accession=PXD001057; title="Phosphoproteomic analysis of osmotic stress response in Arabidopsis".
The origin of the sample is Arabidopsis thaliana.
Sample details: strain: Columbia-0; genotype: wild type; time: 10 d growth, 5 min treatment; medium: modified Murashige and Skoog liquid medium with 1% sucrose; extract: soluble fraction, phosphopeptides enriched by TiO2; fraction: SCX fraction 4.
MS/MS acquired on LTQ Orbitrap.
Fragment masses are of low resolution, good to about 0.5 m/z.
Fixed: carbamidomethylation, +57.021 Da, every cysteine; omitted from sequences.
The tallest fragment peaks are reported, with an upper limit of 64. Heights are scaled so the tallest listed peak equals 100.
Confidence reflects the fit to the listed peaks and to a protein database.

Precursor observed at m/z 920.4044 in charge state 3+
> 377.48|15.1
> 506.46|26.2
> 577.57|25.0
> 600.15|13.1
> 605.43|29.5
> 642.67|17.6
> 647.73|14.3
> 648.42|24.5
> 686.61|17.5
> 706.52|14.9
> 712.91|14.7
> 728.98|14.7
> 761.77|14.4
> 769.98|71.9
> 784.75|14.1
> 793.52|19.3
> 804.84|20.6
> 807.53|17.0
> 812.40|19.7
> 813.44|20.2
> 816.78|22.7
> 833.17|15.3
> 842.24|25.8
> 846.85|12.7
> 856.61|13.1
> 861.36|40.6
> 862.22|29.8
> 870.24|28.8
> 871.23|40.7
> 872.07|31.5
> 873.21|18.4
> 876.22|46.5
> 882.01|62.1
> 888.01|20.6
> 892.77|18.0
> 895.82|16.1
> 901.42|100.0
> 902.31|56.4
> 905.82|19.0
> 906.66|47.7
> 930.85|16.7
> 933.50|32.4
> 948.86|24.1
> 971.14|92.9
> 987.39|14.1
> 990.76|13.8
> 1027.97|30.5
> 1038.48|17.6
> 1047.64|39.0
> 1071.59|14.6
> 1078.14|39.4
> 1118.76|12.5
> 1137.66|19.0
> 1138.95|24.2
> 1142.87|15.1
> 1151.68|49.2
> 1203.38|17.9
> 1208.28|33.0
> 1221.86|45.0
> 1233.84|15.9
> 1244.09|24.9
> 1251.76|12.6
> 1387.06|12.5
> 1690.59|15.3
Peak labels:
  377.48 y3
  506.46 y4
  648.42 y6
  933.50 y9
  1047.64 y10
  686.61 y13++
  769.98 y14++
  813.44 y15++
  842.24 y16++
  906.66 y17++
  971.14 y18++
  1078.14 y20++
  1151.68 y21++
  1208.28 y22++
  605.43 b6
  706.52 b7
  1221.86 b12
  833.17 y16-H2O++
  1118.76 b22-H2O++
  888.01 precursor-H3PO4+++
Match: SDAALFTLEEGSS(ph)PVQNPSTAAEDSR (confidence 95%)
Mods: phosphorylation on S13
Molecular formula: C111H176N31O49P
Calculated monoisotopic mass: 2758.1971 Da
Matched intensity: 39%
Source protein: Kinesin-like protein KIN-14B (KIN14B, Q9FKP4)
Protein positions: 1021-1046
Organism: Arabidopsis thaliana
Measured neutral mass: 2758.191 Da